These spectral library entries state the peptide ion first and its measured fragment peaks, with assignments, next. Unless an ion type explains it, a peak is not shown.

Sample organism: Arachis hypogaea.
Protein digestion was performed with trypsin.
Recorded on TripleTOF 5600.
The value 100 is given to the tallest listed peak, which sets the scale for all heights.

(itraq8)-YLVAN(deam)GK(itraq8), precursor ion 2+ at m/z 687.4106
451.312[57] "y1" / 508.339[100] "y2" / 581.354[57] "b2" / 623.367[51] "y3" / 678.411[29] "precursor-H2O++"
694.408[33] "y4" / 751.480[26] "b4" / 866.494[40] "b5" / 906.491[38] "b6-NH3"
Probability: 99%

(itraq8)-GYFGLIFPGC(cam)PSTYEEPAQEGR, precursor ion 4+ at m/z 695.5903
136.075[100] "imm. Y" / 361.182[24] "y3" / 362.228[14] "b1" / 489.239[20] "y4" / 497.303[15] "a2"
525.303[28] "b2" / 560.269[16] "y5" / 657.328[77] "y6" / 729.393[86] "b4" / 814.473[16] "a5"
842.462[59] "b5" / 915.430[24] "y8" / 955.548[16] "b6" / 1102.645[20] "b7" / 1363.604[24] "y12"
Probability: 99%

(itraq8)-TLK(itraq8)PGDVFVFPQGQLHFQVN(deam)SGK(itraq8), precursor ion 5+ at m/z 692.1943
110.070[19] "imm. H" / 186.085[6] "int(QG)" / 198.123[7] "int(PQ-CO)" / 226.118[17] "int(PQ)" / 251.148[6] "int(LH)"
257.141[7] "int(HF-CO)" / 270.108[36] "int(PGD)" / 283.139[7] "int(PQG)" / 285.134[9] "int(HF)" / 305.210[14] "tag ion"
369.176[9] "int(PGDV)" / 406.259[14] "b1" / 436.231[6] "int(GQLH)" / 451.316[10] "y1" / 508.342[8] "y2"
519.340[10] "b2" / 524.284[8] "int(PQGQL)" / 595.368[35] "y3" / 661.340[18] "int(PQGQLH)" / 710.398[28] "y4"
809.459[14] "y5" / 872.963[16] "y13++" / 916.534[10] "b19+++" / 923.644[7] "a3" / 937.529[7] "y6"
951.638[69] "b3" / 1084.578[8] "y7" / 1220.741[100] "b6" / 1319.813[58] "b7" / 1466.881[68] "b8"
1519.811[7] "y11" / 1565.968[22] "b9"
Probability: 99%

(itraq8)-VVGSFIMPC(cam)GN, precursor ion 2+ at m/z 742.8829
315.110[7] "int(PC(cam)G)" / 350.113[15] "y3" / 404.278[24] "b1" / 430.136[12] "y4-NH3" / 447.167[100] "y4"
503.346[19] "b2" / 578.209[11] "y5" / 629.392[9] "b4-H2O" / 776.466[13] "b5-H2O" / 794.481[28] "b5"
907.565[39] "b6" / 1038.583[34] "b7"
Probability: 99%

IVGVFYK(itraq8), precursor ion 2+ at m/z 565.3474
129.101[19] "int(VG-CO)" / 136.074[29] "imm. Y" / 157.096[17] "int(VG)" / 185.163[90] "a2" / 213.158[53] "b2"
256.167[11] "int(VGV)" / 270.184[61] "b3" / 304.164[13] "int(GVF)" / 305.211[24] "tag ion" / 369.251[11] "b4"
451.311[100] "y1" / 614.381[64] "y2" / 661.365[11] "b6-H2O" / 761.452[81] "y3" / 860.518[10] "y4"
917.532[27] "y5" / 1016.591[9] "y6"
Probability: 99%